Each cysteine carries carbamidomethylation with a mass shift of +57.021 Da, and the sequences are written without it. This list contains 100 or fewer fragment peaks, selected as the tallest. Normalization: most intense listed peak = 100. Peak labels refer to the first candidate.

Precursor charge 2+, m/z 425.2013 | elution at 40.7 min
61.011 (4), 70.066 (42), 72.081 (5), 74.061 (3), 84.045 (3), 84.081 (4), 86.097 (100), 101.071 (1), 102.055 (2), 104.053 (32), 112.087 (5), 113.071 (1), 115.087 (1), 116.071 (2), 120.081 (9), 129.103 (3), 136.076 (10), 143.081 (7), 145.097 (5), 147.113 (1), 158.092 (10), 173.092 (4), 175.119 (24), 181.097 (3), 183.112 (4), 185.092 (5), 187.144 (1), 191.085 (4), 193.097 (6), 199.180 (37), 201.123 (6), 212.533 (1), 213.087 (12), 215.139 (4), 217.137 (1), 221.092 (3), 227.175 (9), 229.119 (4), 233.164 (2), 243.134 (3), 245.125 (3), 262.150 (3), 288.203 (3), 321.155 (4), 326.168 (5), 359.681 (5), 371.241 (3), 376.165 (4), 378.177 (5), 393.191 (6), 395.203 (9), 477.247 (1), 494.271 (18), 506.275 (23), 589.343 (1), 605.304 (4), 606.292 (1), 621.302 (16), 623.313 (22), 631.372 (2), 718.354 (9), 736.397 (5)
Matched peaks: 175.12 [y(1) +R], 393.19 [y(3) +M[Oxidation]A], 506.28 [y(4) +I], 621.30 [y(5) +D], 718.35 [y(6) +P], 359.68 [y(6)^2], 158.09 [y(1)-NH3], 376.17 [y(3)-NH3], 245.13 [y(4)-NH3^2], 185.09 [int PD-CO], 201.12 [int DI-CO], 213.09 [int PD], 229.12 [int DI], 326.17 [int PDI], 70.07 [imm(P)], 86.10 [imm(L/I)], 104.05 [imm(M)], 112.09 [imm(R-NH3)]
Candidate sequences:
* MPDIM[Oxidation]AR, 0.99
Elemental formula: C34H60N10O11S2
Monoisotopic mass: 848.3884 Da
Bonds covered: 5 of 6
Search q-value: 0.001
Source protein: L-seryl-tRNA(Sec) selenium transferase (selA, A0A1I7NGF7)
Position in protein: 185-191
Order not shown by the fragments: M5-A6

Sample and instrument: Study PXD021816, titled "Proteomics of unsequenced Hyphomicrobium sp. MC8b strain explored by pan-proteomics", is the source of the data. The specimen is from Hyphomicrobium sp. MC8b. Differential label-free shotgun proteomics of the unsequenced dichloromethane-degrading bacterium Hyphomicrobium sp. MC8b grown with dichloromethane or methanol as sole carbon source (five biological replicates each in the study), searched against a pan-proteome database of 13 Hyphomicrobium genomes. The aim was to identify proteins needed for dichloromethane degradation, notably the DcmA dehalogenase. Recorded for this sample: strain: MC8b; material: cells; medium: mineral minimal medium; time: exponential phase; genome: PRJEB40967. Enzyme used for proteolysis: trypsin. Spectra were acquired on Q Exactive HF.